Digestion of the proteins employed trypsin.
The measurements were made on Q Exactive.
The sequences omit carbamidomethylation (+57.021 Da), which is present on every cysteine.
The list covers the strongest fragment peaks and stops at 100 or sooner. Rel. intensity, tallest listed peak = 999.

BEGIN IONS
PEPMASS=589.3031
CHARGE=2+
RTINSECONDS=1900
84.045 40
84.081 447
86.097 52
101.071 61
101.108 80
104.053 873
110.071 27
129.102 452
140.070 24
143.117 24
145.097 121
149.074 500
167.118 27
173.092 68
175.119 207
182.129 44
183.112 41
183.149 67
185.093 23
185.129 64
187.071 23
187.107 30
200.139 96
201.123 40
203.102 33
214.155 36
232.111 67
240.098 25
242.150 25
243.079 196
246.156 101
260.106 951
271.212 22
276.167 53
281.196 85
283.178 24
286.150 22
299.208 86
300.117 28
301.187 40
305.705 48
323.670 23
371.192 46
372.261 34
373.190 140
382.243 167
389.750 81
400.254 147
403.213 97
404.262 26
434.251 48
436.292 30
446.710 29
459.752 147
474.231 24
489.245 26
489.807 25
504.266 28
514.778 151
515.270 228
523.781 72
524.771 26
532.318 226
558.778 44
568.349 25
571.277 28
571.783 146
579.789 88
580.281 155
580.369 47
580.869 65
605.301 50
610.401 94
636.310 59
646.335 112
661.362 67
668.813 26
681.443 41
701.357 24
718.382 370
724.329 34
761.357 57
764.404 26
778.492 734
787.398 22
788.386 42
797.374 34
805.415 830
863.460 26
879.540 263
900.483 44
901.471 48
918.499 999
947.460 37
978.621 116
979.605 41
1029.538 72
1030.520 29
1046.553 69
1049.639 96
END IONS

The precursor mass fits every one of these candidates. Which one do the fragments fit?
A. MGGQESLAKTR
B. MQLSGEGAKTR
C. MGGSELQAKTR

Final answer: B, MQLSGEGAKTR. Matched b and y ions per candidate: 5 for A, 14 for B and 5 for C.

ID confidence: 99%
Fragment ions: {"175.119": "y1", "276.167": "y2", "404.262": "y3", "532.318": "y5", "661.362": "y6", "718.382": "y7", "805.415": "y8", "403.213": "y8²⁺", "918.499": "y9", "459.752": "y9²⁺", "1046.553": "y10", "523.781": "y10²⁺", "260.106": "b2", "373.190": "b3", "701.357": "y7-NH3", "787.398": "y8-H2O", "788.386": "y8-NH3", "900.483": "y9-H2O", "901.471": "y9-NH3", "1029.538": "y10-NH3", "514.778": "y10-H2O²⁺", "515.270": "y10-NH3²⁺", "243.079": "b2-NH3", "232.111": "a2", "183.112": "internal LS-H2O", "187.071": "internal GE", "200.139": "internal AK", "201.123": "internal LS", "214.155": "internal QL-CO", "242.150": "internal QL", "283.178": "internal AKT-H2O", "301.187": "internal AKT", "84.045": "immonium E-H2O", "84.081": "immonium K-NH3", "86.097": "immonium L/I", "101.071": "immonium Q", "101.108": "immonium K", "104.053": "immonium M"}
Looks chimeric with: ETSVDPDMRK [z=2] - y3 434.251, y5 646.335, y6 761.357, y8 947.460